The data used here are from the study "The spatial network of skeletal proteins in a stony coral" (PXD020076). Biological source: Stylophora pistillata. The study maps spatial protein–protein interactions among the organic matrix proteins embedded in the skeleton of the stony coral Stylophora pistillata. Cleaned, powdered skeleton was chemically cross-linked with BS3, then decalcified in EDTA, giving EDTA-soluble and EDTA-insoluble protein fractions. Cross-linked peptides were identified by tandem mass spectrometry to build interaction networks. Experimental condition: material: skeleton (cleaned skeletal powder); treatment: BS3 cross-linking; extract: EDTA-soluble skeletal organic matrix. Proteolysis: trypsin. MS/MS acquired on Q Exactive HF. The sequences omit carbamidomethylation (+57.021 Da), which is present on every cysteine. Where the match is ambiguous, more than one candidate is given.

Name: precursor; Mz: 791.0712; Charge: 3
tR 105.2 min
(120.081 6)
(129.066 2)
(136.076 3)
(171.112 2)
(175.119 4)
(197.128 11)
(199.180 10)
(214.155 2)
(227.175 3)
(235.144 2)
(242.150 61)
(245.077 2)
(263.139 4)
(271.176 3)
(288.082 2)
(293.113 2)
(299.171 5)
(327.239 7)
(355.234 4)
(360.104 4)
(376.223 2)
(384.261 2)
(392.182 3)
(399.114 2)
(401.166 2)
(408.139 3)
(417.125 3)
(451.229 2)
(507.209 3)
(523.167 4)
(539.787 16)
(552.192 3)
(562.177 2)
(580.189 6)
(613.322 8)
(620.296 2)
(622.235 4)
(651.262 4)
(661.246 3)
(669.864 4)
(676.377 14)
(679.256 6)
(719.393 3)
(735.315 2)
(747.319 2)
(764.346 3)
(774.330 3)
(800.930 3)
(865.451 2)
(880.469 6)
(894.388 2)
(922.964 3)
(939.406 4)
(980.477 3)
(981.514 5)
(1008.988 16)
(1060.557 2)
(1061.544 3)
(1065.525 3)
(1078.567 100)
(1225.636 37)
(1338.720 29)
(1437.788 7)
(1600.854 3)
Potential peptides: {"GALTGNNE[Methyl]YVLFPTGFPKFER": "tentative"}
Neutral mass: 2370.192 Da
Explained peaks: immonium F at 120.081 | b2 at 129.066 | immonium Y at 136.076 | y1 at 175.119 | a3 at 214.155 | internal YV-28 at 235.144 | b3 at 242.150 | internal YV at 263.139 | internal YVL at 376.223 | y3 at 451.229 | y9^2+ at 539.787 | y10^2+ at 613.322 | y11^2+ at 669.864 | y5 at 676.377 | y12^2+ at 719.393 | y13^2+ at 800.930 | y7 at 880.469 | y8 at 981.514 | y9-18 at 1060.557 | y9-17 at 1061.544 | y9 at 1078.567 | y10 at 1225.636 | y11 at 1338.720 | y12 at 1437.788 | y13 at 1600.854